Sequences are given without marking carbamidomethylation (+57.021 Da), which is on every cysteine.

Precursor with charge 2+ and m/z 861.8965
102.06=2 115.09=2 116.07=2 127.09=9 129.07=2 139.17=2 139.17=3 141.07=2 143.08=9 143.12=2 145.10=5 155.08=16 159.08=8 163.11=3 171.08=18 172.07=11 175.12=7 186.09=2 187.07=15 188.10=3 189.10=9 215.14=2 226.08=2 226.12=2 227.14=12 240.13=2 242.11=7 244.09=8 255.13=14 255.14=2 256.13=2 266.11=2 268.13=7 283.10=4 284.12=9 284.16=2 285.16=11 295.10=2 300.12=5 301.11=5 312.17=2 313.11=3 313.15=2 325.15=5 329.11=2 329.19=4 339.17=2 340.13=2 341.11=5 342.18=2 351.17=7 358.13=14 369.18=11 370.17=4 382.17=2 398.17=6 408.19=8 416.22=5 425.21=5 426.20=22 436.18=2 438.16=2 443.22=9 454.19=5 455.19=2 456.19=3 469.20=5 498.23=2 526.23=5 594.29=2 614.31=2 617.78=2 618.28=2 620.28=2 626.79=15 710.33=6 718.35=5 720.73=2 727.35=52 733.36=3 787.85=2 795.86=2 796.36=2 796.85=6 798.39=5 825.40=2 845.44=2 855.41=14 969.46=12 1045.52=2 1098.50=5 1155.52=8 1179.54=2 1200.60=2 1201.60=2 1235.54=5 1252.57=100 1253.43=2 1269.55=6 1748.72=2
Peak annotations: 102.06: immonium E, 127.09: int. PG-28, 129.07: int. GA, 155.08: int. PG, 159.08: a2, 172.07: int. NG, 175.12: y1, 187.07: b2, 226.08: int. EN-18, 226.12: int. GAP, 244.09: int. EN, 255.14: y2-17, 266.11: int. PGE-18, 283.10: b3-18, 284.12: int. PGE, 285.16: int. NGL, 301.11: b3, 312.17: y3-17, 329.19: y3, 340.13: b4-18, 341.11: b4-17, 358.13: b4, 398.17: int. PGEN, 454.19: b5-17, 455.19: int. PGENG, 456.19: int. PGPM(ox)G, 526.23: int. PGENGA, 617.78: y13-18^2, 618.28: y13-17^2, 626.79: y13^2, 710.33: y7-17, 727.35: y7, 798.39: y8, 855.41: y9, 969.46: y10, 1098.50: y11, 1155.52: y12, 1235.54: y13-17, 1252.57: y13
Top candidate: GENGLPGENGAPGPM(ox)GPR
How sure: leaning
Alternative assignments: GENGLPGENGAP(ox)GPMGPR (doubtful)
Localization is not certain.
Species: Homo sapiens

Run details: The material is from Homo sapiens. Sample conditions: material: Dupuytren's cord explant tissue; clinical group: Dupuytren's disease. Proteins were digested with trypsin. Instrument: Q Exactive.